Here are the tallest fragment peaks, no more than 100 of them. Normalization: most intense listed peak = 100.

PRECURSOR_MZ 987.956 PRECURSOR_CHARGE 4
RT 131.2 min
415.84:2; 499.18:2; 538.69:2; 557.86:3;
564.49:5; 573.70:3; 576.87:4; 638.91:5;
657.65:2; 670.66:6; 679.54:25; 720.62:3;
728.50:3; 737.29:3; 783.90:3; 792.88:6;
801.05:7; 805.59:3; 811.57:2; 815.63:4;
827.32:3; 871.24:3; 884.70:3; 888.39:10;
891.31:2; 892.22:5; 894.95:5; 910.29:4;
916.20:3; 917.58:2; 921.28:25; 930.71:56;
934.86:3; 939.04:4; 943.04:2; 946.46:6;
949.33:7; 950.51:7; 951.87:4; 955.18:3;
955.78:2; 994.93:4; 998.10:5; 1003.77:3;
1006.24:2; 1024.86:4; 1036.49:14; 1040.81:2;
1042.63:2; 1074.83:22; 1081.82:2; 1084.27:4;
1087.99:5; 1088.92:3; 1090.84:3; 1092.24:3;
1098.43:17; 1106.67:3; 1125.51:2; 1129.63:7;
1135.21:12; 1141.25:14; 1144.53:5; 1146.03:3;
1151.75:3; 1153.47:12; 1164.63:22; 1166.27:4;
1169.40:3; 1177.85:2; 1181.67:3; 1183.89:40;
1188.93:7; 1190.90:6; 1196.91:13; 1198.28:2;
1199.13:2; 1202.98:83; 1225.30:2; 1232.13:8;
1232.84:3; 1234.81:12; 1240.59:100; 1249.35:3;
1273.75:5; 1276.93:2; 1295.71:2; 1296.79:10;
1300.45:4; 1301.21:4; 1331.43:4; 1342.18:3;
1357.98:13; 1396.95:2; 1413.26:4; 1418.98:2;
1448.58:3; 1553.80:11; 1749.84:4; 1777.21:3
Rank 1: MVLGGAQADDAGTYHC(cam)TATEWIQDPDGSWAQIAEKR (prob. 99%)
Mods: carbamidomethylation on C16
Explained intensity: 50%
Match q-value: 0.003
From protein: Immunoglobulin superfamily member 8 (IGSF8, F1MTR4)
Fragment matches: y12++ = 679.54, y27+++ = 1036.49, y28+++ = 1074.83, y29+++ = 1098.43, y30-H2O+++ or y30-NH3+++ = 1135.21, y30+++ = 1141.25, y20++ = 1151.75, y31+++ = 1164.63, y32+++ = 1183.89, y33-H2O+++ or y33-NH3+++ = 1196.91, y33+++ = 1202.98, y34+++ = 1240.59, b24++ = 1296.79, y12 = 1357.98, y27++ = 1553.80

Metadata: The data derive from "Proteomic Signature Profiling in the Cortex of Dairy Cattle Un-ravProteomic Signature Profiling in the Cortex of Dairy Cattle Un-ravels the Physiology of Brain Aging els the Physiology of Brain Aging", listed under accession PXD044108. The sample was prepared from Bos taurus. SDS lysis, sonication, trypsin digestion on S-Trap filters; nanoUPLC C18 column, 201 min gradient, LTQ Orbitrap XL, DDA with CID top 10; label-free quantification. Conditions of this sample: material: brain cortex; health: healthy; treatment: aged (16-24 years). Proteolysis was carried out with trypsin. Which fragmentation method? CID. Fragments were measured at unit resolution, so match them within 0.5 m/z.